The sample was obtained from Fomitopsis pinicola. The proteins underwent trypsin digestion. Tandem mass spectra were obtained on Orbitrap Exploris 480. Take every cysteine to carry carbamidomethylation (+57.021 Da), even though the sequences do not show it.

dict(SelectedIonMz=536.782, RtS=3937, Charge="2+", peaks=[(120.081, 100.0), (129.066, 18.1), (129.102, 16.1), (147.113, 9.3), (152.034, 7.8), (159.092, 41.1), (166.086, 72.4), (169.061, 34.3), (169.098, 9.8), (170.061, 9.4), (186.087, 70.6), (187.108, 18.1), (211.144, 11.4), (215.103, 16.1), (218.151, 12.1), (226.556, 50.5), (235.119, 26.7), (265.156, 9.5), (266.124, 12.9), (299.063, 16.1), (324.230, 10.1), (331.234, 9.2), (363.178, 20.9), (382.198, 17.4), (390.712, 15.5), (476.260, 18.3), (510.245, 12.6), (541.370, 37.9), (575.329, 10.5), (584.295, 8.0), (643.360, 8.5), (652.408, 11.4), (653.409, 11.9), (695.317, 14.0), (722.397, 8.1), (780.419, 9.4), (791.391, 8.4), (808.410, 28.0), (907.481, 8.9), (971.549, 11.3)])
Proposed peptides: {"GQFPHQLVF": "99%"}
Chemical formula: C52H73N13O12; Calculated monoisotopic mass: 1071.5502 Da; Intensity explained: 55%; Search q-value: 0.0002; Source protein: 60S ribosomal protein L6 (FOMPIDRAFT_1022302, S8EKC1); Measured neutral mass: 1071.549 Da
Peak annotations:
| m/z | ion |
|---|---|
| 120.081 | F immonium |
| 166.086 | y1+ |
| 169.061 | b2-NH3+ |
| 186.087 | b2+ |
| 235.119 | int. PH |
| 265.156 | y2+ |
| 266.124 | int. HQ |
| 363.178 | int. PHQ |
| 476.260 | int. PHQL |
| 510.245 | int. QFPH |
| 575.329 | int. PHQLV |
| 643.360 | y5+ |
| 695.317 | b6+ |
| 780.419 | a7+ |
| 791.391 | b7-NH3+ |
| 808.410 | b7+ |
| 907.481 | b8+ |